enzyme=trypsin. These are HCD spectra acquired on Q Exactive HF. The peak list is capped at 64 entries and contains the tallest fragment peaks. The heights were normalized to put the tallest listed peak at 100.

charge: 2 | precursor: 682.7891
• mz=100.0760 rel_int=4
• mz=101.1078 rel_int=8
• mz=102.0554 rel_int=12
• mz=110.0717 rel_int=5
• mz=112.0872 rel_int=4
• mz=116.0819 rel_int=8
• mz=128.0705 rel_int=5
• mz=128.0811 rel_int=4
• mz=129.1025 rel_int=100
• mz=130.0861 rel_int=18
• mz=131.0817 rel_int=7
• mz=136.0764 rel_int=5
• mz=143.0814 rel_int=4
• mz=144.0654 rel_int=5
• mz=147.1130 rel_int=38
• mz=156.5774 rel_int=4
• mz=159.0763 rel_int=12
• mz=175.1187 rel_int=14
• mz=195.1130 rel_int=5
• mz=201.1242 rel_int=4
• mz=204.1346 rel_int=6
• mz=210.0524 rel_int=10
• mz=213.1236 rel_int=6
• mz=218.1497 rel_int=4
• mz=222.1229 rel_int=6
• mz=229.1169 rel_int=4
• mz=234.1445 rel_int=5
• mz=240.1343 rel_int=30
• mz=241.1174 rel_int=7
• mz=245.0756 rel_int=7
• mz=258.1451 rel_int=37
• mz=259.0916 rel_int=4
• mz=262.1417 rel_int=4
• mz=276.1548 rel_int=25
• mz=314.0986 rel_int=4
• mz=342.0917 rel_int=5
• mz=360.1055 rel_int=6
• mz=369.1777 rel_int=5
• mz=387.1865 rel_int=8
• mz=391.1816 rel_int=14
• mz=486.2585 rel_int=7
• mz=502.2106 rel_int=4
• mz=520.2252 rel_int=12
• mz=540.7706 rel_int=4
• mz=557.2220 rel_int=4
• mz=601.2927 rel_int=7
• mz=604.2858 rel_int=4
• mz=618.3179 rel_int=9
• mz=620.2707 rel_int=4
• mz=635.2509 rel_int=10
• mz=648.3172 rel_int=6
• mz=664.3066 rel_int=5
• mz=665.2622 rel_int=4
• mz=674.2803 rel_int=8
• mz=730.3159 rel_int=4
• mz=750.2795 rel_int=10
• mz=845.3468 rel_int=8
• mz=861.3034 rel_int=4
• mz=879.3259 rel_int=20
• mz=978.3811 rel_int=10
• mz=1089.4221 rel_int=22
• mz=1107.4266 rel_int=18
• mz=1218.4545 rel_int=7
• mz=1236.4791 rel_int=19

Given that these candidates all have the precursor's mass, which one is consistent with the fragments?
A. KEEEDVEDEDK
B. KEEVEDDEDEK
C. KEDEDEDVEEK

Option B: KEEVEDDEDEK.

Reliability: confident
Matched peaks: y1 = 147.11, y2 = 276.15, y3 = 391.18, y4 = 520.23, y5 = 635.25, y6 = 750.28, y7 = 879.33, y8 = 978.38, y9 = 1107.43, y10 = 1236.48, b2 = 258.15, b3 = 387.19, b4 = 486.26, b6 = 730.32, b7 = 845.35, b9 = 1089.42, b10 = 1218.45, y1-H2O = 129.10, y1-NH3 = 130.09, y4-H2O = 502.21, y7-H2O = 861.30, b2-H2O = 240.13, b2-NH3 = 241.12, b3-H2O = 369.18, a1 = 101.11, p-NH3^2 = 674.28, int EV-CO = 201.12, int EV = 229.12, int ED = 245.08, int EE = 259.09, int EDD-H2O = 342.09, int EDD = 360.11, imm E = 102.06